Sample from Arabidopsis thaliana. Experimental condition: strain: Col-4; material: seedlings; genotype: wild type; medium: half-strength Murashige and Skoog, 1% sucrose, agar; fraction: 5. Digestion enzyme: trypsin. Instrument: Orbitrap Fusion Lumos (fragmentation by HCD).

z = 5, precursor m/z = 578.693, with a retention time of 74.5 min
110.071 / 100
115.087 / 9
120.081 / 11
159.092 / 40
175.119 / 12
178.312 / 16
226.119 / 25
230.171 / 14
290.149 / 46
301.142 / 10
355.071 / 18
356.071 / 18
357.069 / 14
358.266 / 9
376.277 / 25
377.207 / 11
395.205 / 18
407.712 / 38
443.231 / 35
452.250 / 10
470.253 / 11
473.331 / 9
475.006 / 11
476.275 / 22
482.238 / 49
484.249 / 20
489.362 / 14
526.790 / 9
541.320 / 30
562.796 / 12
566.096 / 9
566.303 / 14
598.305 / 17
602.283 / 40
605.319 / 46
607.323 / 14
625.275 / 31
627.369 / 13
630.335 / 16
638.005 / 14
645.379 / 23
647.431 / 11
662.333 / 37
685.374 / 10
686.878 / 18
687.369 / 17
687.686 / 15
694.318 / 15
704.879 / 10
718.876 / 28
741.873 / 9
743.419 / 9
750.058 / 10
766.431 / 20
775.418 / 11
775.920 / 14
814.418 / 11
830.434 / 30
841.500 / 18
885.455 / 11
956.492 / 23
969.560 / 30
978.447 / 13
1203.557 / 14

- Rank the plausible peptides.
  1. [TMT6plex]-M[Oxidation]VEPQHLDQLLHPQFHDPSGYR 99%

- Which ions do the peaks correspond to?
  {"110.071": "imm H", "120.081": "imm F", "175.119": "y1+", "226.119": "PQ internal", "230.171": "whole tag", "290.149": "y5++", "377.207": "b1+", "395.205": "y3+", "476.275": "b2+", "482.238": "y4+", "484.249": "b6++", "541.320": "b3-CH4SO+", "598.305": "b8++", "602.283": "y10++", "605.319": "b3+", "625.275": "PQFHD internal", "638.005": "b14+++", "662.333": "b9++", "694.318": "y6+", "718.876": "b10++", "766.431": "b5-CH4SO+", "775.418": "b11++", "775.920": "b11++ isotope", "830.434": "b5+", "978.447": "y8+", "1203.557": "y10+"}

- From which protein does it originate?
  Pyruvate, phosphate dikinase 1, chloroplastic (PPDK, O23404), residues 457 to 478 (other genes whose proteins hold it: 3).